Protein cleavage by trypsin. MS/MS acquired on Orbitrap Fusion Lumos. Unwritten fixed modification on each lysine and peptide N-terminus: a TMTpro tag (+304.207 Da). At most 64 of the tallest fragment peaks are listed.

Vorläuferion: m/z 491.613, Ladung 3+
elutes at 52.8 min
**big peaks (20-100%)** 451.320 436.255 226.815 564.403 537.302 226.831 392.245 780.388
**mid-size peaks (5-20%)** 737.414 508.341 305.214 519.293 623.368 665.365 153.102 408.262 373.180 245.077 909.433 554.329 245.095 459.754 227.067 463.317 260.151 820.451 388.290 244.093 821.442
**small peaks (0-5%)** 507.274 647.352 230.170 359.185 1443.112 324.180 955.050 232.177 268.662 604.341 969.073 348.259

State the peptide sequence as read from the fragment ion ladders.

The uncharged mass of the precursor at m/z 491.613 (3+) is 1471.817 Da.

b ladder as read from the N-terminus, with a proton (1.007) as the base:
b1 436.255: +435.248 = M with the terminal +304.21
b2 537.302: +101.047 = T
b3 665.365: +128.063 = Q
b4 780.388: +115.023 = D
b5 909.433: +129.045 = E
What remains between the final b ion and the whole peptide (MH+, less water)? 545.38 = a mass that would fit K(+304.21) + L/I

The steps fix MTQDE<545.38>, where a mass stands for residues that they leave open.

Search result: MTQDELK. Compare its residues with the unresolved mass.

LK(+304.21) accounts for the 545.38 gap (calc. 545.386).
Peptide mass: 1471.820 Da (calculated).

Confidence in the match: confident, 99%
Assignments: 227.07: int DE-H2O, 244.09: int QD, 245.08: int DE, 305.21: tag ion, 408.26: a(1), 436.26: b(1), 451.32: y(1), 519.29: y(6)²⁺, 537.30: b(2), 564.40: y(2), 647.35: b(3)-H2O, 665.37: b(3), 780.39: b(4), 909.43: b(5)